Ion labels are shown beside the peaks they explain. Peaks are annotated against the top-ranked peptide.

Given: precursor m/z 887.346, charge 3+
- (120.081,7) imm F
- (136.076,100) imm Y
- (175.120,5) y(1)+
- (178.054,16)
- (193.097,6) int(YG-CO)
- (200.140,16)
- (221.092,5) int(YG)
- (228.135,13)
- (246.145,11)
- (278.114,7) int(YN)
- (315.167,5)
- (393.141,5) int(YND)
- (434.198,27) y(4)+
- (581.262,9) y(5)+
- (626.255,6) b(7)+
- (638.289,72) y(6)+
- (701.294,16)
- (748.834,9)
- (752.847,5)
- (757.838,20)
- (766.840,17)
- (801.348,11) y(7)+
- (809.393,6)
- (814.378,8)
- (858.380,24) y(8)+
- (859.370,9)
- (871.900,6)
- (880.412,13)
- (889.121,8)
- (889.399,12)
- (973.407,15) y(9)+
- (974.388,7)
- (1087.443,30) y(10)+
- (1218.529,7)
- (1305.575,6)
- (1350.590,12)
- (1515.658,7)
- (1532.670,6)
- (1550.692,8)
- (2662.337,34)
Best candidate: GAYGGGYGGYDDYGGYNDGYGFGSDR
Posterior probability: 90%
Also possible: nothing close
Elemental formula: C117H146N30O43
Monoisotopic mass: 2659.0160 Da
Bond coverage: 9 of 25
From protein: Heterogeneous nuclear ribonucleoprotein H2 (HNRNPH2, P55795)
Position in protein: 234-259
Species: Homo sapiens
Observed mass: 2659.016 Da

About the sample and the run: The sample was sourced from Homo sapiens. Sample conditions: strain: HEK293T; material: cell lysate immunoprecipitate; genotype: overexpression of tagged ZMYND8, ubiquitin and SPOP. Digest: trypsin. Measured on LTQ Orbitrap Elite. These are deconvoluted peaks, so an ion of higher charge, the precursor included, can appear at its 1+ m/z.